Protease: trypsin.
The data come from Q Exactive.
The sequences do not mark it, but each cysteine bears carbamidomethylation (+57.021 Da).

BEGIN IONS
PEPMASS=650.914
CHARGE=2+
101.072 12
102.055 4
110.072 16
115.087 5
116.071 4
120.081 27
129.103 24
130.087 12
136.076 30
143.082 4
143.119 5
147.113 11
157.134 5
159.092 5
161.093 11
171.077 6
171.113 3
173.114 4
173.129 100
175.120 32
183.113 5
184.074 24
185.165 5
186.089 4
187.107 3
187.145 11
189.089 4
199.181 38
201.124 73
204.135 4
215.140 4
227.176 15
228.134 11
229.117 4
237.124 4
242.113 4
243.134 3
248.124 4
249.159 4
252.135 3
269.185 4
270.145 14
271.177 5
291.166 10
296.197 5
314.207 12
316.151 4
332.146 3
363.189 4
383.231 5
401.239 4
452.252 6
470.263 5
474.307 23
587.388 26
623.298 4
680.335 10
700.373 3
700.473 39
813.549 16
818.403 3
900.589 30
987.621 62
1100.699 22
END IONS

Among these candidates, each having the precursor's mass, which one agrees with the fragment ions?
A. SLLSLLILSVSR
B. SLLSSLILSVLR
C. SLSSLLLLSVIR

It is B, SLLSSLILSVLR.

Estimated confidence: 0.99
Fragment assignments: 173.129 is a2; 175.120 is y1; 183.113 is b2-H2O; 187.107 is SV internal; 199.181 is LL-CO internal; 201.124 is b2; 227.176 is LL internal; 271.177 is y2-NH3; 296.197 is b3-H2O; 314.207 is b3; 383.231 is b4-H2O; 401.239 is b4; 470.263 is b5-H2O; 474.307 is y4; 587.388 is y5; 700.473 is y6; 813.549 is y7; 900.589 is y8; 987.621 is y9; 1100.699 is y10